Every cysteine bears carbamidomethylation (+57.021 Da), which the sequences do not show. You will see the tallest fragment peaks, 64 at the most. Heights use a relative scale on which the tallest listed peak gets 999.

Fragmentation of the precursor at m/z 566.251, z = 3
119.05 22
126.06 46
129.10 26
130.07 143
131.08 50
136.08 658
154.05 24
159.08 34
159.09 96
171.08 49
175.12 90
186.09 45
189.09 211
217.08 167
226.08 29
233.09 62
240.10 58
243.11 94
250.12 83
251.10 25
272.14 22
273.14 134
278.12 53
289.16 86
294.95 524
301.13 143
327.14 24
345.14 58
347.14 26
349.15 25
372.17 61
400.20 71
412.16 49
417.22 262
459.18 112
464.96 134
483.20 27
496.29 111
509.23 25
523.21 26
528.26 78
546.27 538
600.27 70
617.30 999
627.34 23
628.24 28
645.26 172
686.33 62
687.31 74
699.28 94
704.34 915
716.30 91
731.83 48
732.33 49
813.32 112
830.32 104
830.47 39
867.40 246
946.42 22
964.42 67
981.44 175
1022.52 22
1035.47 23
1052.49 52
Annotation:
* 131.08 = internal SA-CO
* 136.08 = imm(Y)
* 159.08 = internal SA
* 159.09 = imm(W)
* 175.12 = y1
* 186.09 = internal AN
* 189.09 = a2
* 217.08 = b2
* 233.09 = internal YS-H2O
* 243.11 = internal QN
* 250.12 = internal NY-CO
* 251.10 = internal YS
* 272.14 = y2-NH3
* 273.14 = internal NW-CO
* 278.12 = internal NY
* 289.16 = y2
* 301.13 = internal NW
* 345.14 = b3
* 349.15 = internal ANY
* 372.17 = internal NWA
* 400.20 = y3-NH3
* 417.22 = y3
* 459.18 = b4
* 528.26 = y4-H2O
* 546.27 = y4
* 617.30 = y5
* 628.24 = b5-NH3
* 645.26 = b5
* 686.33 = y6-H2O
* 687.31 = y6-NH3
* 699.28 = b6-NH3
* 704.34 = y6
* 716.30 = b6
* 731.83 = y12-H2O^2+
* 732.33 = y12-NH3^2+
* 813.32 = b7-NH3
* 867.40 = y7
* 964.42 = y8-NH3
* 981.44 = y8
* 1052.49 = y9
Leading candidate: SEQNWANYSAEQNR (confident)
Mods: none
Chemical formula: C70H101N23O27
Theoretical neutral mass: 1695.7237 Da
Intensity explained: 80%
Order not fixed by the main ion series: S1-E2

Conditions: Sample source (organism): Homo sapiens. The peptide ions were fragmented by HCD.